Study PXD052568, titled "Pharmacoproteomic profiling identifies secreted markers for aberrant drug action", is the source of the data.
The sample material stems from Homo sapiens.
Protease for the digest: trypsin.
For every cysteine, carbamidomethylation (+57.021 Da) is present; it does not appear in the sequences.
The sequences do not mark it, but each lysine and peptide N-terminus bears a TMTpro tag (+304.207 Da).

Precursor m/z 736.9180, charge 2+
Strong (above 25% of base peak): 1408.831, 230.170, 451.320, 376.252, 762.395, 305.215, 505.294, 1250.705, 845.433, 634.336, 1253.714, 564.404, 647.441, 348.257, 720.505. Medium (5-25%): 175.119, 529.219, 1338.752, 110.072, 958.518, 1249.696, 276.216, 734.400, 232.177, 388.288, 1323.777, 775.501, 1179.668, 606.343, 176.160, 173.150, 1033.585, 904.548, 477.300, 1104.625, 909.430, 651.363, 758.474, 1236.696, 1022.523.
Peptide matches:
1) AEEQM[+15.9949]LK	near certain, 99%
Mods: oxidation on M5
Elemental formula: C51[13C]14H111N11[15N]4O20S
Precursor mass error: +0.9 ppm
Backbone bonds with an ion: 6 of 6
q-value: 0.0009
Protein: Eukaryotic translation initiation factor 3 subunit A (EIF3A, Q14152)
Species: Homo sapiens
Neutral mass: 1471.821 Da
Matched peaks: y1 451.320 | y2 564.404 | b1 376.252 | b2 505.294 | b3 634.336 | b4 762.395 | b5 909.430 | b6 1022.523 | y3-CH4SO 647.441 | y4-CH4SO 775.501 | y5-CH4SO 904.548 | y6-CH4SO 1033.585 | b5-CH4SO 845.433 | b6-CH4SO 958.518 | a1 348.257 | a2 477.300 | a3 606.343 | a4 734.400 | cleaved tag 305.215